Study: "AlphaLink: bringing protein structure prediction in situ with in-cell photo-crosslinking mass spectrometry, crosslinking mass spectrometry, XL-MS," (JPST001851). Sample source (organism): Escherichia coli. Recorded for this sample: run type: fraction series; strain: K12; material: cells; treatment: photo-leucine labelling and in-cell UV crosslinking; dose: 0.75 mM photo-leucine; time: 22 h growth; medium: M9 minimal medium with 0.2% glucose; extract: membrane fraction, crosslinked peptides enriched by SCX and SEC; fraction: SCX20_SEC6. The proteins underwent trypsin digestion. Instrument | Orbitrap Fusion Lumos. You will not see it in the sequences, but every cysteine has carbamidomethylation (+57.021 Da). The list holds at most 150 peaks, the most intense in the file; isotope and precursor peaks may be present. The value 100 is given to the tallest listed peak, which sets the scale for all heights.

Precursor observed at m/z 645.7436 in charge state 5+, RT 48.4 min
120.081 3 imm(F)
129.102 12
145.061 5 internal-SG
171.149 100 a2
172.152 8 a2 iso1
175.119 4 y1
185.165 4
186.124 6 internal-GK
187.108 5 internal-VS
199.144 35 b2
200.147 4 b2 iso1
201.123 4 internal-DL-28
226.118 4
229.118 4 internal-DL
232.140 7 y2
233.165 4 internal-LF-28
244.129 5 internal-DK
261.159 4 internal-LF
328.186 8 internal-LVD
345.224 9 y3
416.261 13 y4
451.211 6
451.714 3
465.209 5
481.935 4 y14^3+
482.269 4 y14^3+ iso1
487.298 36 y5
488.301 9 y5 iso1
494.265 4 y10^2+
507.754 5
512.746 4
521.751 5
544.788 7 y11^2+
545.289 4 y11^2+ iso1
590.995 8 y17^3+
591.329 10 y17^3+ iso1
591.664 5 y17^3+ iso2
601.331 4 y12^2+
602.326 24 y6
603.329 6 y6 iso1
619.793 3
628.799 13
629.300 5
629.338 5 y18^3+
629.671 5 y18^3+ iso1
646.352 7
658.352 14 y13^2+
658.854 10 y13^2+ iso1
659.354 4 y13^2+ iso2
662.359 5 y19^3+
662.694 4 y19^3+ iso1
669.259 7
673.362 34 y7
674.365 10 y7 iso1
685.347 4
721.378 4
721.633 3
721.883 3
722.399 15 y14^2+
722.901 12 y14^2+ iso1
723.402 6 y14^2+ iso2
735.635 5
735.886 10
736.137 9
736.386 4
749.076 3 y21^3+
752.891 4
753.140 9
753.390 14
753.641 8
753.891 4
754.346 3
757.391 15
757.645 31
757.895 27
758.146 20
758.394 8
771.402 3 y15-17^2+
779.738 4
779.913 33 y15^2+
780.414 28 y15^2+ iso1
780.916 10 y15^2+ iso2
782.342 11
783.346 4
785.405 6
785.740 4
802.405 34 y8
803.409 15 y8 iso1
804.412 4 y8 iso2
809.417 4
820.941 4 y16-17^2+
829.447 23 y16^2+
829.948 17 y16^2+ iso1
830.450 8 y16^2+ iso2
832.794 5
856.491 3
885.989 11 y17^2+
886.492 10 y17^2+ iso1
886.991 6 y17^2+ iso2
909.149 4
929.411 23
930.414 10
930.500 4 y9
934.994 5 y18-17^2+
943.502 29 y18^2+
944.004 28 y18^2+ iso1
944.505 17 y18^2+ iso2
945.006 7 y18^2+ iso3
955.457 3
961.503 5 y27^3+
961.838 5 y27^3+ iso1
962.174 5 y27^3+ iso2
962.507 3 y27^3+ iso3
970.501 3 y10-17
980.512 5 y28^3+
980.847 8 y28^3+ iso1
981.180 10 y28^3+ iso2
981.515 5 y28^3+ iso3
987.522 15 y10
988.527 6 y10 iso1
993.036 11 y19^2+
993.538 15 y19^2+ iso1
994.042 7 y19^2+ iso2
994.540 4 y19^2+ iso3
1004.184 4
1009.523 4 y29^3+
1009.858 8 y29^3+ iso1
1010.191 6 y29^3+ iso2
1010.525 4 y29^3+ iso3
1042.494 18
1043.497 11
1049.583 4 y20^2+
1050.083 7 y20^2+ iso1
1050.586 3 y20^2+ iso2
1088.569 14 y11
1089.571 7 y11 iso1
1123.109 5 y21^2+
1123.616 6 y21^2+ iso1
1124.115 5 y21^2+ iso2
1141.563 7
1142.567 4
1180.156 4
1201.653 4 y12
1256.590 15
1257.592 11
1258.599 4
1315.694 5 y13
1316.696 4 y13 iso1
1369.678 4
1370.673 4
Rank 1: VVSGGTDNHLFLVDLVDKNLTGKEADAALGR (very high, 99%)
Monoisotopic mass: 3223.6837 Da
Share of listed intensity explained: 69%
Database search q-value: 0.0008
Protein: Serine hydroxymethyltransferase (glyA, Q8XA55)
Order not fixed by the main ion series: G5-L10